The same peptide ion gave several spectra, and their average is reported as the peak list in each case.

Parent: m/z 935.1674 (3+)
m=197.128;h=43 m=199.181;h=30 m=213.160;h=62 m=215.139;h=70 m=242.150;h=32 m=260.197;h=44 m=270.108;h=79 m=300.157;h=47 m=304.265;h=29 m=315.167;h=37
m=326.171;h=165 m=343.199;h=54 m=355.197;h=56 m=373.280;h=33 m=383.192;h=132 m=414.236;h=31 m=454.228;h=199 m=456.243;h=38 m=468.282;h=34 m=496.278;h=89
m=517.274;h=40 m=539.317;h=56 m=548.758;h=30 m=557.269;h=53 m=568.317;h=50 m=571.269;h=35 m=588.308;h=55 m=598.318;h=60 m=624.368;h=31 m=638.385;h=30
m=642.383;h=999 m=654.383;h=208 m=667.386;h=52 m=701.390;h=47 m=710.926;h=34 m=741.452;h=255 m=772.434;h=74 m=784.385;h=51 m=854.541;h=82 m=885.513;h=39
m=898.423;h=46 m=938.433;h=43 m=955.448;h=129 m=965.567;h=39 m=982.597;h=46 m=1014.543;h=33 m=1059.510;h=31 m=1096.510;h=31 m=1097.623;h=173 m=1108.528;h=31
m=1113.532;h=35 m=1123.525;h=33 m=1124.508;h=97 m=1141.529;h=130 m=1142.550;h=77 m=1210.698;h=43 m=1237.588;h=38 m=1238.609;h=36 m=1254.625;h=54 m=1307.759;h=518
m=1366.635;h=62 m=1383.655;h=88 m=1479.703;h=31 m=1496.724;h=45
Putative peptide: VINDK(fo)GENGWLEIPIDQLVPGDIIK
Confidence: tentative
Alternatives: (fo)-VINDKGENGWLEIPIDQLVPGDIIK [speculative]
Localization is not certain.
Protein match: Magnesium-transporting ATPase, P-type 1 (mgtA, P0ABB8)
Species: Escherichia coli
Assigned peaks for the leading candidate: 197.128 is internal VP; 213.160 is b2; 242.150 is internal QL; 260.197 is y2; 270.108 is internal PGD; 326.171 is internal PID; 373.280 is y3; 383.192 is internal PGDI; 454.228 is internal PIDQ; 456.243 is internal DQLV; 496.278 is internal PGDII; 571.269 is b10²⁺; 598.318 is b5; 624.368 is y6-H2O; 642.383 is y6; 654.383 is y12²⁺; 710.926 is y13²⁺; 741.452 is y7; 784.385 is b7; 854.541 is y8; 898.423 is b8; 955.448 is b9; 965.567 is y9-NH3; 982.597 is y9; 1097.623 is y10; 1113.532 is a10; 1123.525 is b10-H2O; 1124.508 is b10-NH3; 1141.529 is b10; 1142.550 is b10+i; 1210.698 is y11; 1237.588 is b11-NH3; 1238.609 is b11-NH3+i; 1254.625 is b11; 1307.759 is y12; 1366.635 is b12-NH3; 1383.655 is b12; 1479.703 is b13-NH3

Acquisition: The sample comes from Escherichia coli. Fragmentation mode: HCD.